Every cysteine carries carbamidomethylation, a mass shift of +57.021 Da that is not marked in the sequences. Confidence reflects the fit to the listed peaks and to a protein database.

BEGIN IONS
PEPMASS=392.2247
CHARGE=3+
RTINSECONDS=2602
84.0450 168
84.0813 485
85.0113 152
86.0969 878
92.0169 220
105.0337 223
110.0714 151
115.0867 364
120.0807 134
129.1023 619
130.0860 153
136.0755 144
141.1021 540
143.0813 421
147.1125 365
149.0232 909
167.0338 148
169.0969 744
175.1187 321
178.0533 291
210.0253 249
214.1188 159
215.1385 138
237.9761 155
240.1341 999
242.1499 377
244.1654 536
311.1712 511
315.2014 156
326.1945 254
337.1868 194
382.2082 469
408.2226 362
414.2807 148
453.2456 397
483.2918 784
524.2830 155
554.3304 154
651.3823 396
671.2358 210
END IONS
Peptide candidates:
* AAAPAAAPAPAAPK | 99%
PTMs: none; Theoretical neutral mass: 1173.6506 Da; Cleavages seen: 11 of 13; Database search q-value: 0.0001; Protein's organism: Drosophila melanogaster
Peaks accounted for: 84.0813 is imm K-NH3, 115.0867 is a2, 129.1023 is y1-H2O, 130.0860 is y1-NH3, 143.0813 is b2, 147.1125 is y1, 214.1188 is b3, 240.1341 is int AAP, 242.1499 is y5 2+, 244.1654 is y2, 311.1712 is b4, 315.2014 is y3, 326.1945 is y7 2+, 337.1868 is int APAP, 382.2082 is b5, 408.2226 is int PAAAP, 453.2456 is b6, 483.2918 is y5, 524.2830 is b7, 554.3304 is y6, 651.3823 is y7

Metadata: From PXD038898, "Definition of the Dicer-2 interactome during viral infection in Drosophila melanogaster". Source organism: Drosophila melanogaster. The sample: material: whole adult flies; extract: anti-GFP immunoprecipitate. Proteins were digested with trypsin. Instrument = Q Exactive.